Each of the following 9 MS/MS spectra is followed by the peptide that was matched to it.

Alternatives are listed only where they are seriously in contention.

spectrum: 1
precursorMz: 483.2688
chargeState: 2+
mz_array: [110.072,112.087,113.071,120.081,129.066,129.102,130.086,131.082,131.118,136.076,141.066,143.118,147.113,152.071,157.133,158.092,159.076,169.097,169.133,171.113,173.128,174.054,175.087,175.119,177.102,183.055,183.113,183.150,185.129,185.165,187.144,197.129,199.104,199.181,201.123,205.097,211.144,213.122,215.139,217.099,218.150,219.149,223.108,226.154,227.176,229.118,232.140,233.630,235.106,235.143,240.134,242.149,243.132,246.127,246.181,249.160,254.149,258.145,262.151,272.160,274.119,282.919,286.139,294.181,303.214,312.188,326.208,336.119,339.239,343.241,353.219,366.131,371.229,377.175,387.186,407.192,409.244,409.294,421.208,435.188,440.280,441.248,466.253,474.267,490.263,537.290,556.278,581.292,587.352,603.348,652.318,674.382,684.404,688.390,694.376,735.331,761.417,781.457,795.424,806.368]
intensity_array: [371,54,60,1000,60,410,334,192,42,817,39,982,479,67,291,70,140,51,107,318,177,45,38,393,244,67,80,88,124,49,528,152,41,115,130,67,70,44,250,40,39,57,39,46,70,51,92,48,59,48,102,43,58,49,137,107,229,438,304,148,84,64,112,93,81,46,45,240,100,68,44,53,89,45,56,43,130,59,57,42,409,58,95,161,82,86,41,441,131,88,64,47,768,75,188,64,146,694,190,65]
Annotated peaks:
143.118: a_2
136.076: immonium Y
147.113: y_1
581.292: y_5
129.102: y_1-18
130.086: y_1-17
171.113: b_2
336.119: int. GDY
254.149: b_3-18
795.424: y_7
694.376: y_6
474.267: precursor-18^2
272.160: b_3
246.181: y_2
409.244: y_3
286.139: int. LGD
387.186: int. TLGD
435.188: int. GDYV
Proposed peptide: GLTLGDYVK, 99%
Bond coverage: 6 of 8

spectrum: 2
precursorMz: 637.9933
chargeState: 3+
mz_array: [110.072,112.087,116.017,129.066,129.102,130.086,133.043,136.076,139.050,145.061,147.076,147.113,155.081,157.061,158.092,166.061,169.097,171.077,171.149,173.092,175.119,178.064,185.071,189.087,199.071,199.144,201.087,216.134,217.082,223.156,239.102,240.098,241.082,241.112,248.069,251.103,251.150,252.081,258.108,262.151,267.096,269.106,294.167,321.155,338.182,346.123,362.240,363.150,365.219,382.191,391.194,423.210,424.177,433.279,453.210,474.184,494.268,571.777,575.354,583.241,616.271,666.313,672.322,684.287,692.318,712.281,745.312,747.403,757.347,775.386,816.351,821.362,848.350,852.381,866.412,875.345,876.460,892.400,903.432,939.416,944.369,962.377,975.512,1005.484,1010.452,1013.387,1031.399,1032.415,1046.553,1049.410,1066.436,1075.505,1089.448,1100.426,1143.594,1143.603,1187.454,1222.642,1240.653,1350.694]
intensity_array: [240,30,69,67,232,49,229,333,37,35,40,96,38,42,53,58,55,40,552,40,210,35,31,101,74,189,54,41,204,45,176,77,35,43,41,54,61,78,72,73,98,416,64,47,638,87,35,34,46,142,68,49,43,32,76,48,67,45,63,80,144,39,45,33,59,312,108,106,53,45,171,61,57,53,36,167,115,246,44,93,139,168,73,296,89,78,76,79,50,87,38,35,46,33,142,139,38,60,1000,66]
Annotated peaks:
1240.653: y_13
171.149: a_2
129.102: y_1-18
199.144: b_2
1143.603: y_12
876.460: y_9
747.403: y_8
147.113: y_1
346.123: int. SEE
975.512: y_10
258.108: int. DAA
1350.694: y_14-18
575.354: y_6
1222.642: y_13-18
1046.553: y_11
130.086: y_1-17
474.184: int. SEEQ
365.219: int. PPAV
672.322: b_6
362.240: y_3
433.279: y_4
Proposed peptide: VVSEEQPPAVEGDAAASKK, 99%
Bond coverage: 11 of 18

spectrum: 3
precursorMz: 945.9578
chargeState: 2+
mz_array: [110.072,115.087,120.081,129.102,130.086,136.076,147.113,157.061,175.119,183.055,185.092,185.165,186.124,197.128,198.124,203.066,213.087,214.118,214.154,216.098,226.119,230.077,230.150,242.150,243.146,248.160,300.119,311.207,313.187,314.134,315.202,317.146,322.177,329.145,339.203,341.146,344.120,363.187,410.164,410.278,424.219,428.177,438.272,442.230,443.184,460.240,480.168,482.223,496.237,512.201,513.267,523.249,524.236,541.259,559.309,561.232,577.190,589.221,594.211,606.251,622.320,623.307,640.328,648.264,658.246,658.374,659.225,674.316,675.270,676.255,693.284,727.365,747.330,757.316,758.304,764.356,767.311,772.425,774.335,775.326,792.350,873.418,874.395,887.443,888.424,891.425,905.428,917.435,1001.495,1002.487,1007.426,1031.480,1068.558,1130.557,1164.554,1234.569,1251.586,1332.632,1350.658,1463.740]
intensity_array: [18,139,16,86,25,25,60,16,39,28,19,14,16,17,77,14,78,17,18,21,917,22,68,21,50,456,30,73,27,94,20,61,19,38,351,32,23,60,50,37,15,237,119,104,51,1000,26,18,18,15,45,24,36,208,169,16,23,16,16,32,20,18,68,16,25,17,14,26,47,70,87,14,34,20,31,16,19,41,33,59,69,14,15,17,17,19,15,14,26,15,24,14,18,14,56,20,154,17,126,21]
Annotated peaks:
460.240: y_4
226.119: int. PQ
248.160: y_2
339.203: int. PQI
428.177: b_4
541.259: b_5
559.309: y_5
1251.586: y_11
1350.658: y_12
438.272: int. PQIV
442.230: y_4-18
314.134: int. PDT
129.102: y_1-18
213.087: int. DP
198.124: int. PQ-28
640.328: b_6
230.150: y_2-18
147.113: y_1
363.187: y_3
1164.554: y_10
410.164: b_4-18
513.267: a_5
772.425: y_7
329.145: int. DNV
524.236: b_5-17
341.146: int. DPQ
300.119: b_3
313.187: int. NVV
1001.495: y_9
130.086: y_1-17
136.076: immonium Y
523.249: b_5-18
344.120: int. NDN
230.077: int. ND
242.150: int. QI
1463.740: y_13
1234.569: y_11-17
622.320: b_6-18
185.092: int. DP-28
214.154: int. QI-28
623.307: b_6-17
887.443: y_8
214.118: int. NV
197.128: int. VP
658.374: y_6
186.124: int. NV-28
203.066: b_2
727.365: b_7
Proposed peptide: SDPQIVSYNDNVVPDTK, 99%
Bond coverage: 15 of 16

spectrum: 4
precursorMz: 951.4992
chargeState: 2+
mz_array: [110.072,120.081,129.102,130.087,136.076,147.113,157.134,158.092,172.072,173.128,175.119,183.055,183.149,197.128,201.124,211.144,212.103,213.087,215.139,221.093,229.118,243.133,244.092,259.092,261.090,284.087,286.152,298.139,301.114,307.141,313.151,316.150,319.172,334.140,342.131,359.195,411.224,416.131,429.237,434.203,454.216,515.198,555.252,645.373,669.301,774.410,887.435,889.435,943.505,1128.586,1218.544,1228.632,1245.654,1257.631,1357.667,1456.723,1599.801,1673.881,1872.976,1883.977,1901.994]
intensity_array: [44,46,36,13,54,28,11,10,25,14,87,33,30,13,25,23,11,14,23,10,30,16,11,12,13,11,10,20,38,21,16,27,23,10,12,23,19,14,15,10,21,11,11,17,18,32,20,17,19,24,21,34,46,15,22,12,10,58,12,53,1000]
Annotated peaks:
1901.994: precursor
175.119: y_1
1673.881: y_15
1245.654: y_11
1228.632: y_11-17
774.410: y_7
229.118: b_2
316.150: b_3
201.124: a_2
1128.586: b_10
1357.667: y_12-17
298.139: b_3-18
411.224: b_4-18
645.373: y_6
889.435: y_8
429.237: b_4
1257.631: b_11
286.152: y_2-17
158.092: y_1-17
Proposed peptide: VESIVESLRDELSAAQR, 99%
Bond coverage: 8 of 16

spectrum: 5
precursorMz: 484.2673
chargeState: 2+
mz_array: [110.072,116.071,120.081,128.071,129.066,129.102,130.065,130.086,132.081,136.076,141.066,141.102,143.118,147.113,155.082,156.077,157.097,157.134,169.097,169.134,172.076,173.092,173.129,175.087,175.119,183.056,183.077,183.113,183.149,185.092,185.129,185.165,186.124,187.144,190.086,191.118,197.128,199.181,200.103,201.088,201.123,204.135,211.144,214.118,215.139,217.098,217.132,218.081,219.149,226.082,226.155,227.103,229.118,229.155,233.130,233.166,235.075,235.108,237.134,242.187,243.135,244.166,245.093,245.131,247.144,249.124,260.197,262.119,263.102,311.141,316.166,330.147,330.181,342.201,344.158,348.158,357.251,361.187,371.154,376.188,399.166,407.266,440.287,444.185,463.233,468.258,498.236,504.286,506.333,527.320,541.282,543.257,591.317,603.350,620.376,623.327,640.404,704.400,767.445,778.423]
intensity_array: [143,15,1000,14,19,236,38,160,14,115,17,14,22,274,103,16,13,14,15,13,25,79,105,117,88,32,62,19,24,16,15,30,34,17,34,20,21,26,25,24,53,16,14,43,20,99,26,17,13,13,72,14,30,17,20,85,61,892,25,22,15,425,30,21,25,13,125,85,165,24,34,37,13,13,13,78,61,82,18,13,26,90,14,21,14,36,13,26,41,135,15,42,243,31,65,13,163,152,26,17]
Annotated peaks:
120.081: immonium F
147.113: y_1
129.102: y_1-18
130.086: y_1-17
260.197: y_2
407.266: y_3
361.187: int. FNV
173.092: a_2
348.158: b_3
620.376: y_5
183.077: b_2-18
543.257: b_5-18
506.333: y_4
330.147: b_3-18
603.350: y_5-17
767.445: y_6
201.088: b_2
242.187: y_2-18
444.185: b_4-18
Proposed peptide: EAFNVFLK, 99%
Bond coverage: 6 of 7

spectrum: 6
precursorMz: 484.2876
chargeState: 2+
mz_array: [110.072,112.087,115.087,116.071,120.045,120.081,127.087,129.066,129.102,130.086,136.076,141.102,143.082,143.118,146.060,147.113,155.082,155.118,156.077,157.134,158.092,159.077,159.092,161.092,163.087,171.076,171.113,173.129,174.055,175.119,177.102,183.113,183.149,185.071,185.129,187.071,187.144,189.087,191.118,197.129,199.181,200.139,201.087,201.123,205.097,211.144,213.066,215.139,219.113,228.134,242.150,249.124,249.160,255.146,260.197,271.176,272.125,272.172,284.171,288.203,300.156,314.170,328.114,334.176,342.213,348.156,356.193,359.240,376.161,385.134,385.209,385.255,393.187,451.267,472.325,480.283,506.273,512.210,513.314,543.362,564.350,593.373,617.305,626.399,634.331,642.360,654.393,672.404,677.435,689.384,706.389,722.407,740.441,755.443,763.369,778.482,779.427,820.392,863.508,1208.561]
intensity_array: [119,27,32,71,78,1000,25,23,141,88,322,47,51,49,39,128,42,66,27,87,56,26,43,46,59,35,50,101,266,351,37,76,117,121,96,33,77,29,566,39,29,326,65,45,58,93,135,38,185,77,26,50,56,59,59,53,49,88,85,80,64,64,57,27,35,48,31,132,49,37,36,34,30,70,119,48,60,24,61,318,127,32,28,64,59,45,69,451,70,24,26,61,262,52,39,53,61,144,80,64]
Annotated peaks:
175.119: y_1
200.139: a_2
740.441: y_6
272.172: y_2
228.134: b_2
626.399: y_5
513.314: y_4
255.146: y_2-17
158.092: y_1-17
385.255: y_3
112.087: immonium R-17
Proposed peptide: NINLQIPR, 90%
Bond coverage: 6 of 7
Apparently also in the isolation window: STTLLYIR (2+, m/z 483.78): b_2 189.087, y_2 288.203, y_3 451.267, y_4 564.350, y_5 677.435, y_6 778.482

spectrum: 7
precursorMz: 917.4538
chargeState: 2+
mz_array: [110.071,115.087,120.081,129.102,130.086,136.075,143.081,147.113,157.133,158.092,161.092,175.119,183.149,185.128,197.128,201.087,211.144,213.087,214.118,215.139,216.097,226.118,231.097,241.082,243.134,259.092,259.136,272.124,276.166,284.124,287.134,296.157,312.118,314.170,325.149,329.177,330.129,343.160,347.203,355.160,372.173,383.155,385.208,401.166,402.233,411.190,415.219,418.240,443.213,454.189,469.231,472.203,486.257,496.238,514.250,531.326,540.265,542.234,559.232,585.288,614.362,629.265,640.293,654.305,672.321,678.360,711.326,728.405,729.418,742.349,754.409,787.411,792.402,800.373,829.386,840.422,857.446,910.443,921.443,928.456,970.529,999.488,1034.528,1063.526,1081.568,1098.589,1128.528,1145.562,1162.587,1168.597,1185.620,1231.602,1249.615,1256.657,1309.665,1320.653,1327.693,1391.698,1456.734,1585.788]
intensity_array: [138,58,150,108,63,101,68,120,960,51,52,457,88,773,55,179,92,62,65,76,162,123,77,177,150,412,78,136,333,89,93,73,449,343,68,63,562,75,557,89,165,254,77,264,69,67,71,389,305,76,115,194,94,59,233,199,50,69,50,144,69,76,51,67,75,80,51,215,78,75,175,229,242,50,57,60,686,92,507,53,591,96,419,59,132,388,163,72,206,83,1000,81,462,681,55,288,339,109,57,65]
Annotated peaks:
1185.620: y_11-64
157.133: a_2
185.128: b_2
857.446: y_8-64
1256.657: y_12-64
970.529: y_9-64
330.129: int. EEA
347.203: y_3
921.443: y_8
1249.615: y_11
175.119: y_1
312.118: int. EEA-18
1034.528: y_9
418.240: y_4
1098.589: y_10-64
314.170: b_3
1327.693: y_13-64
276.166: y_2
443.213: b_4
1320.653: y_12
401.166: int. EEAA
792.402: y_7
514.250: b_5
728.405: y_7-64
1162.587: y_10
531.326: y_5
372.173: int. IEE
585.288: b_6
272.124: int. EAA
1391.698: y_13
486.257: a_5
287.134: int. ASQ
1231.602: y_11-18
678.360: y_6
672.321: b_7
296.157: b_3-18
1145.562: y_10-17
415.219: a_4
614.362: y_6-64
654.305: b_7-18
1585.788: y_15-64
496.238: b_5-18
1456.734: y_14-64
158.092: y_1-17
800.373: b_8
Proposed peptide: AIEEAASQIENM(+15.99)LAATR, 99%
Bond coverage: 15 of 16

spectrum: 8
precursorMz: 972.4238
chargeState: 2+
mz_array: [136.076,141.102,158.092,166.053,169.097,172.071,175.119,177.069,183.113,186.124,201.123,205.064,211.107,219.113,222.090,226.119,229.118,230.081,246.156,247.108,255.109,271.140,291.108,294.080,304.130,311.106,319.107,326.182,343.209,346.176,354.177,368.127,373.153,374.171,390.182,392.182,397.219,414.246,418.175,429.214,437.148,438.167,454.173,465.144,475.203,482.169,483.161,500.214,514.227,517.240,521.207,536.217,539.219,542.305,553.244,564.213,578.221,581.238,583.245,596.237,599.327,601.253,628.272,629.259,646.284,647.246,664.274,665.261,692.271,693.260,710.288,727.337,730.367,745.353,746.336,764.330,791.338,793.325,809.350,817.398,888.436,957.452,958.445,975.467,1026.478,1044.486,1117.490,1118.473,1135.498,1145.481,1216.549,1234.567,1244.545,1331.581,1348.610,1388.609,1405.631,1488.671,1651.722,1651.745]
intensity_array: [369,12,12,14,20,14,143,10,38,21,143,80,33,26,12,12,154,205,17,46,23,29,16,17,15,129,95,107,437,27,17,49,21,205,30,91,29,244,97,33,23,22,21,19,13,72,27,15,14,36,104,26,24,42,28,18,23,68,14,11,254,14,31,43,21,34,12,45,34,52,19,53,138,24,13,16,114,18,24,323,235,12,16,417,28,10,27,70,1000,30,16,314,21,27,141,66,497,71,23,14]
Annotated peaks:
1135.498: y_11
1405.631: y_14
343.209: y_3
975.467: y_10
136.076: immonium Y
817.398: y_8
1234.567: y_12
599.327: y_6
414.246: y_4
888.436: y_9
374.171: b_3-18
229.118: b_2
201.123: a_2
175.119: y_1
1348.610: y_13
730.367: y_7
311.106: int. YM(+15.99)
791.338: b_7-18
326.182: y_3-17
521.207: b_4-18
418.175: int. M(+15.99)GNV
319.107: int. M(+15.99)GN
392.182: b_3
205.064: int. M(+15.99)G
482.169: int. YM(+15.99)GN
1488.671: y_15-64
1118.473: y_11-17
1388.609: y_14-17
693.260: b_6-17
368.127: int. YM(+15.99)G
542.305: y_5
692.271: b_6-18
211.107: b_2-18
397.219: y_4-17
271.140: int. GNV
1117.490: y_11-18
1331.581: y_13-17
745.353: b_7-64
809.350: b_7
539.219: b_4
1651.722: y_16-64
646.284: b_6-64
169.097: int. AP
710.288: b_6
354.177: int. GQAP
246.156: y_2
1216.549: y_12-18
958.445: y_10-17
172.071: int. GN
141.102: int. AP-28
957.452: y_10-18
158.092: y_1-17
596.237: b_5
177.069: int. M(+15.99)G-28
Proposed peptide: EVYM(+15.99)GNVC(+57.02)SASMGQAPAR, 99%
Bond coverage: 16 of 17

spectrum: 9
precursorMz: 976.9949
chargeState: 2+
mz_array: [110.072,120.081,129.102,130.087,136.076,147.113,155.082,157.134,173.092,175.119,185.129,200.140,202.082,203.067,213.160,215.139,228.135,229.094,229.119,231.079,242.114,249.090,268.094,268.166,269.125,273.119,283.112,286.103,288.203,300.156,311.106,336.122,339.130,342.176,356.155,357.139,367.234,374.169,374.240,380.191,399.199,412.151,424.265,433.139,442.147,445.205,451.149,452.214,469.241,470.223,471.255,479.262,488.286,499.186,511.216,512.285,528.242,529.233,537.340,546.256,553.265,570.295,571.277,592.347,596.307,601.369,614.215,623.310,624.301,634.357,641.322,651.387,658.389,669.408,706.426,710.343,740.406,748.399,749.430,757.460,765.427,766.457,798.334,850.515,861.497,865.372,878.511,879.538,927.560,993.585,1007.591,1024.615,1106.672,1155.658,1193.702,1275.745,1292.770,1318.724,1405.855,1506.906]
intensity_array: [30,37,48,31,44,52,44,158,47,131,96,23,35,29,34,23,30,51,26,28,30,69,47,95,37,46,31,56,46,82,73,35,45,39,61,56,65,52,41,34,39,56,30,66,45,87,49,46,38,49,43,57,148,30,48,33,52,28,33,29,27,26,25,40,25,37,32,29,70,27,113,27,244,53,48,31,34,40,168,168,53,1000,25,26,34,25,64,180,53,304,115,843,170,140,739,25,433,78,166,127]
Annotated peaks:
1024.615: y_10
658.389: y_6
757.460: y_7
157.134: a_2
488.286: y_4
1155.658: y_11
1007.591: y_10-17
185.129: b_2
268.166: int. PGI
300.156: b_3
1318.724: y_12
367.234: int. PGIV
412.151: int. TM(+15.99)Y
927.560: y_9
147.113: y_1
470.223: b_5-18
451.149: int. DSTM(+15.99)
129.102: y_1-18
442.147: int. M(+15.99)YM
136.076: immonium Y
471.255: y_4-17
374.240: y_3
342.176: int. LNN
399.199: int. GLNN
601.369: y_5
336.122: int. STM(+15.99)
537.340: int. PGIVGL
130.087: y_1-17
499.186: int. STM(+15.99)Y
798.334: b_7
571.277: b_6-64
865.372: b_8-64
Proposed peptide: AIDSTM(+15.99)YMPGIVGLNNIK, 99%
Bond coverage: 12 of 17

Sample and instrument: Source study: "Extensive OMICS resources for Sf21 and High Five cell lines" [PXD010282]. The study's record names Spodoptera frugiperda and Trichoplusia ni. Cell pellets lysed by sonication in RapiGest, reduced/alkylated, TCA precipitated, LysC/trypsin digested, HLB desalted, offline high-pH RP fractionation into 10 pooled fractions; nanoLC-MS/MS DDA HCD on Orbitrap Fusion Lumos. The protease used was trypsin. Fragments with a clear isotope pattern were recalculated as singly charged ions.